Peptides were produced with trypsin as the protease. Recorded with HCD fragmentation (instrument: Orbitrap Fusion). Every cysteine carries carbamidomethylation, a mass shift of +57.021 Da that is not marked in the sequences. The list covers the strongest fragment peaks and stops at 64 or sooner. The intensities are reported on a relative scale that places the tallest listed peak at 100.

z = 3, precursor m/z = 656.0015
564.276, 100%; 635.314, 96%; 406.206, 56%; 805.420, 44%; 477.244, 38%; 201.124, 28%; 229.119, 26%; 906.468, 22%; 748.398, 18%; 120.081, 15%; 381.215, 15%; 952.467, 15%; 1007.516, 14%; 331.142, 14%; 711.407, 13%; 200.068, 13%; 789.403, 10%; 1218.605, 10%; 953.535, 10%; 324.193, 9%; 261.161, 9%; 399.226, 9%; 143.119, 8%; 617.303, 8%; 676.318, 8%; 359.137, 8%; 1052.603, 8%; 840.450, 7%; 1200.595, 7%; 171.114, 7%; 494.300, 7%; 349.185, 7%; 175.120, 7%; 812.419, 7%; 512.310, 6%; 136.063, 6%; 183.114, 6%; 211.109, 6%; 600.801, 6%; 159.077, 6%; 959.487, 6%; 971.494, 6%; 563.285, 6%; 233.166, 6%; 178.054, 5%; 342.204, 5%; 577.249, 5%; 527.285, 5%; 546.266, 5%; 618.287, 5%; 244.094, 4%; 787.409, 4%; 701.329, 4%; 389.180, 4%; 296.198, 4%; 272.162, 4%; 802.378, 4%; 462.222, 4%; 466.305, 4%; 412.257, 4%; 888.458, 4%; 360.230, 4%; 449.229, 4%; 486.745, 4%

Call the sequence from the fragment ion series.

The precursor has m/z 656.0015 and charge 3+, which gives a neutral mass of 1964.983 Da.

Series: y; read from: C-terminus; start: water plus a proton (19.018):
y1 175.120: +156.102 = R
y3 349.185: +174.065 = a mass that would fit S + S
y4 406.206: +57.021 = G
y5 477.244: +71.038 = A
y6 564.276: +87.032 = S
y7 635.314: +71.038 = A
y8 748.398: +113.084 = L/I
y9 805.420: +57.022 = G
y10 906.468: +101.048 = T
y11 1007.516: +101.048 = T
What remains between the final y ion and the whole peptide (MH+)? 958.47 = an unread stretch

b series (read from the N-terminus; start 1.007, a proton):
b2 229.119: +228.112 = a gap that could be D + L/I, or E + V, or M + P
b3 342.204: +113.085 = L/I
b4 399.226: +57.022 = G
b5 512.310: +113.084 = L/I
b? 812.419: +300.109 = a gap that could be H + Y, or N + W
b? 959.487: +147.068 = F
b? 1218.605: +259.118 = a gap that could be C(+57.02) + V, or K + M, or M + Q

Sequence with mass gaps: [228.112]LGL[300.109]FTTGLASAG[174.065]R. L is written for L/I.

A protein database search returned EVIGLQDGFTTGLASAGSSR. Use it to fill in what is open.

Gap 228.112 -> EV (228.111)
Gap 300.109 -> QDG (300.107)
Gap 174.065 -> SS (174.064)
Calculated mass 1964.980 Da; observed 1964.983 Da.

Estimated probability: 99%
Labelled peaks: 175.120 = y1 +R, 349.185 = y3 +SS, 406.206 = y4 +G, 477.244 = y5 +A, 564.276 = y6 +S, 635.314 = y7 +A, 748.398 = y8 +L, 805.420 = y9 +G, 906.468 = y10 +T, 1007.516 = y11 +T, 229.119 = b2 +EV, 342.204 = b3 +I, 399.226 = b4 +G, 512.310 = b5 +L, 812.419 = b8 +QDG, 959.487 = b9 +F, 1218.605 = b12 +TTG, 389.180 = y4-17, 546.266 = y6-18, 617.303 = y7-18, 618.287 = y7-17, 787.409 = y9-18, 888.458 = y10-18, 211.109 = b2-18, 324.193 = b3-18, 381.215 = b4-18, 494.300 = b5-18, 1200.595 = b12-18, 201.124 = a2, 143.119 = int IG-28, 159.077 = int TG, 171.114 = int IG, 244.094 = int QD, 272.162 = int TGL, 412.257 = int IGLQ, 120.081 = imm. F